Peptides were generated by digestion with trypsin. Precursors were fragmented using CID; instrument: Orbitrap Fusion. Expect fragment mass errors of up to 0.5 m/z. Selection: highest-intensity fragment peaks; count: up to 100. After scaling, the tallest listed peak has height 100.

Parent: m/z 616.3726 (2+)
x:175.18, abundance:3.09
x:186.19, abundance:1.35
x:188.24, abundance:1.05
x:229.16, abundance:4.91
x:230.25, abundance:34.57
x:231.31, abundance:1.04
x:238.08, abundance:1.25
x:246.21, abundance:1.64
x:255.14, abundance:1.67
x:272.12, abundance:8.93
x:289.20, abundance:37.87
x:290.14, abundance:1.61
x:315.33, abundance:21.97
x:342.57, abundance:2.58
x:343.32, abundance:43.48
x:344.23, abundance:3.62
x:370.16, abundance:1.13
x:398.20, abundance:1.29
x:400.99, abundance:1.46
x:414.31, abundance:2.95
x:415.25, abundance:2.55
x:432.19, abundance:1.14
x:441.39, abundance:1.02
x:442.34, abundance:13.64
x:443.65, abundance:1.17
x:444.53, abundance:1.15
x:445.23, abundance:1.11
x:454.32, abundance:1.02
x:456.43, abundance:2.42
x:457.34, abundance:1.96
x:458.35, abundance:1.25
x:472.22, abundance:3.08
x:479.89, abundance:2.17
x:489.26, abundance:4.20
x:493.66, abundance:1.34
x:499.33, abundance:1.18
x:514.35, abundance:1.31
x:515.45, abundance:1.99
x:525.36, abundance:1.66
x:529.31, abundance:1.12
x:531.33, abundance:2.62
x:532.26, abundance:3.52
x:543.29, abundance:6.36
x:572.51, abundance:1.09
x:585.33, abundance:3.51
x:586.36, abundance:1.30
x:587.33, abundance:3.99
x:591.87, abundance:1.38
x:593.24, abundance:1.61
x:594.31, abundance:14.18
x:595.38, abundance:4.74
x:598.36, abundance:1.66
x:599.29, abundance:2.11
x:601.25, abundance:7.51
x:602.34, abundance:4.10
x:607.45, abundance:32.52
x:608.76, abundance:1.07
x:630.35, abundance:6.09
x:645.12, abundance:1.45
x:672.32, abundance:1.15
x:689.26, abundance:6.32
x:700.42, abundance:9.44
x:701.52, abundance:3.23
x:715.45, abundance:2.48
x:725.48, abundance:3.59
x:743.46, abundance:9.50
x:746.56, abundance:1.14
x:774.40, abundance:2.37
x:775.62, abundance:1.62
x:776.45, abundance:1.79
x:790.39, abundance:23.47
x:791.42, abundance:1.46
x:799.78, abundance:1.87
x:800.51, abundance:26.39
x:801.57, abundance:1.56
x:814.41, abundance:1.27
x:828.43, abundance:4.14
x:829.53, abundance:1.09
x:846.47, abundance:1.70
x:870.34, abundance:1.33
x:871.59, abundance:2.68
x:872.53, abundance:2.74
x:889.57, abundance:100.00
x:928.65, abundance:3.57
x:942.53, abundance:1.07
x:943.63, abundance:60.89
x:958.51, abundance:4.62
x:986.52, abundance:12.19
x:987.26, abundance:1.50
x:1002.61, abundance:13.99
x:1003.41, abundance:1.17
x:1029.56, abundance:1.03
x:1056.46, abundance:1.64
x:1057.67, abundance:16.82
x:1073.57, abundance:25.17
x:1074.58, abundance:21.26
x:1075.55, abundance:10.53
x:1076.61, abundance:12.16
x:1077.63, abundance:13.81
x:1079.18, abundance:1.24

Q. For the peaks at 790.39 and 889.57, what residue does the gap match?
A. Peak-to-peak difference 99.18; matches valine (V), residue mass 99.07.

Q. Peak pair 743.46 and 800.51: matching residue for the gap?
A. The spacing of 57.05 matches glycine (G), whose residue mass is 57.02.

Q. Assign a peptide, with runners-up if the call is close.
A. {"(tmt)-LVTSLGWAR": "very strong"}

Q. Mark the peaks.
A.
| m/z | ion |
|---|---|
| 175.18 | y1 |
| 229.16 | y2-NH3 |
| 315.33 | a1 |
| 343.32 | b1 |
| 442.34 | b2 |
| 472.22 | y4-NH3 |
| 489.26 | y4 |
| 543.29 | b3 |
| 585.33 | y5-NH3 |
| 586.36 | y5-NH3 isotope |
| 607.45 | precursor-H2O++ |
| 630.35 | b4 |
| 689.26 | y6 |
| 715.45 | a5 |
| 725.48 | b5-H2O |
| 743.46 | b5 |
| 790.39 | y7 |
| 791.42 | y7 isotope |
| 800.51 | b6 |
| 801.57 | b6 isotope |
| 871.59 | y8-H2O |
| 872.53 | y8-NH3 |
| 889.57 | y8 |
| 958.51 | a7 |
| 986.52 | b7 |
| 1057.67 | b8 |